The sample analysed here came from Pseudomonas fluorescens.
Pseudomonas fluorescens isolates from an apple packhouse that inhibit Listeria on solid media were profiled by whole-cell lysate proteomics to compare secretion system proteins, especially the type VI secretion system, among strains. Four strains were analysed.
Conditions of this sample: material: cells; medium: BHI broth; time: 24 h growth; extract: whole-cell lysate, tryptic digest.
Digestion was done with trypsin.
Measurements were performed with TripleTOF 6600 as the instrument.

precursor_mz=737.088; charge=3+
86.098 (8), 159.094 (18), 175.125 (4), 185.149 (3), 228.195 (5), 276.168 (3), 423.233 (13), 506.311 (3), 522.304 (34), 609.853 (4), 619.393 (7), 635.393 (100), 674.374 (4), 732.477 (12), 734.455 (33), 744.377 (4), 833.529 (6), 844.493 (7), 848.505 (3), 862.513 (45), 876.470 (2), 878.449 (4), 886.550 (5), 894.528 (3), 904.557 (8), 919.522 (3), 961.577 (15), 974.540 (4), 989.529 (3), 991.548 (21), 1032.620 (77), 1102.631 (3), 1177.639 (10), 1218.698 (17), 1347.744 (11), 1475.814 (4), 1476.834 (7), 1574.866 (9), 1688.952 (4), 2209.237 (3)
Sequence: ALLAHLITAGAWEQVLVFTR
Conf.: very high, 99%
Molecular formula: C104H165N27O26 | Calculated mass: 2208.2419 Da | Cleavages seen: 14 of 19 | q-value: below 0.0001 | Measured neutral mass: 2208.242 Da
Identified fragments:
86.098	immonium L/I
159.094	immonium W
276.168	y(2)
423.233	y(3)
506.311	b(5)
522.304	y(4)
609.853	b(12)^2
619.393	b(6)
635.393	y(5)
674.374	b(13)^2
732.477	b(7)
734.455	y(6)
833.529	b(8)
862.513	y(7)
886.550	b(9)-H2O
904.557	b(9)
961.577	b(10)
974.540	y(8)-NH3
991.548	y(8)
1032.620	b(11)
1177.639	y(9)
1218.698	b(12)
1347.744	b(13)
1475.814	b(14)
1574.866	b(15)
2209.237	parent